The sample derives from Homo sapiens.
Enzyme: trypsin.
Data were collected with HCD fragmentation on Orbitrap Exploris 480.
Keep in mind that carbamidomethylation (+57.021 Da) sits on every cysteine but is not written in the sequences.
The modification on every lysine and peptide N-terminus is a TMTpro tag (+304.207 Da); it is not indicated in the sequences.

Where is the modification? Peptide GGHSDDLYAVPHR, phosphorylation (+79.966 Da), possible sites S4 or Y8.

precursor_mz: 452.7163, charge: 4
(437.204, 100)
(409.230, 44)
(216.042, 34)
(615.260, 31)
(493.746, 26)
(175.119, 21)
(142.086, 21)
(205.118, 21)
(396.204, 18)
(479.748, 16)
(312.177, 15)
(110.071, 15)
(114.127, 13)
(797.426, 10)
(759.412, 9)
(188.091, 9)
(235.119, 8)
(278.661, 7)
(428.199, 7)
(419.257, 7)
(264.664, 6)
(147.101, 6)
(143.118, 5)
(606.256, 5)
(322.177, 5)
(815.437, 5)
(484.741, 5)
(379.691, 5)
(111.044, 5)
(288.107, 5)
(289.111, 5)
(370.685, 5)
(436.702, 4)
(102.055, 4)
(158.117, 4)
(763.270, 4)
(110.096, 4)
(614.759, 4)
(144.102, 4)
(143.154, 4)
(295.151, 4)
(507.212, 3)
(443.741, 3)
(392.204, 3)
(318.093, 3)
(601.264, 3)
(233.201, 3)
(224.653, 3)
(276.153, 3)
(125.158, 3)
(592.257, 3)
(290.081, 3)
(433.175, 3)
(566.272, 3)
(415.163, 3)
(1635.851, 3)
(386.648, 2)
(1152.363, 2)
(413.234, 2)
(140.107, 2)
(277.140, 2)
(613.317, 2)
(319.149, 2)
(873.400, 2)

Y8 bears the modification, and the peptide is GGHSDDLY(ph)AVPHR. With the modification on Y8 there is a fit to b4(2+) at 322.177, b6(2+) at 437.204 and b7(2+) at 493.746; with it on S4 there is not.

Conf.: 0.99
Peak identities: immonium H 110.071; y1 175.119; y3(2+) 205.118; immonium Y(ph) 216.042; internal-PH 235.119; b3(2+) 278.661; y2-17 295.151; y2 312.177; internal-SDD 318.093; b4(2+) 322.177; b5-18(2+) 370.685; b5(2+) 379.691; y3-17 392.204; y3 409.230; b2 419.257; b6-18(2+) 428.199; b6(2+) 437.204; b7-18(2+) 484.741; b7(2+) 493.746; b8-18(2+) 606.256; b8(2+) 615.260; b6 873.400